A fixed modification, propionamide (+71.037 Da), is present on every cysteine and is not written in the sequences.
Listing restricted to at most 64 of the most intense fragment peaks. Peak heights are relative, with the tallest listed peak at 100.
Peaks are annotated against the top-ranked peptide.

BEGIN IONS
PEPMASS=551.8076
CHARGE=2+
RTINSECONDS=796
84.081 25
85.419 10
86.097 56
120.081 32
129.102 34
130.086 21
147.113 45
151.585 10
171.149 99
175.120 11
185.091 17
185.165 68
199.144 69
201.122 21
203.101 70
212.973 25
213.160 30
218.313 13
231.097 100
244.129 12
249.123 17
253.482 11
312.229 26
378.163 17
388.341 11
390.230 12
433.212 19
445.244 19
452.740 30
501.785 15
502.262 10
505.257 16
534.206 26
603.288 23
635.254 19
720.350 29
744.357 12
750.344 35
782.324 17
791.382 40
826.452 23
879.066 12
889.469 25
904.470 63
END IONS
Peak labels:
m/z 147.11: y1 +K
m/z 390.23: y3 +KD
m/z 505.26: y4 +D
m/z 720.35: y6 +SQ
m/z 791.38: y7 +A
m/z 904.47: y8 +L
m/z 452.74: y8²⁺
m/z 199.14: b2 +VV
m/z 312.23: b3 +L
m/z 129.10: y1-H2O
m/z 130.09: y1-NH3
m/z 244.13: y2-H2O
m/z 171.15: a2
m/z 185.17: internal VL-CO
m/z 213.16: internal VL
m/z 84.08: Imm-K-NH3
m/z 86.10: Imm-L/I
Match: VVLASQDKDK (high, 99%)
Formula: C47H83N13O17 | Cleavages seen: 6 of 9 | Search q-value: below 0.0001 | Observed mass: 1101.601 Da

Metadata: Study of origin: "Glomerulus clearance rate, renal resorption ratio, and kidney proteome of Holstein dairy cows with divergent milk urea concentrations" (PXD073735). Derived from Bos taurus. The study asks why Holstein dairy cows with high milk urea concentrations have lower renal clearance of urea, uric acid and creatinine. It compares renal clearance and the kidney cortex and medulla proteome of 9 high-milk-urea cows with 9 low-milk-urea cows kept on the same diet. Recorded for this sample: strain: German Holstein; material: kidney cortex and medulla; medium: total mixed ration, 15% crude protein. Cleaved with trypsin. Run on Q Exactive HF.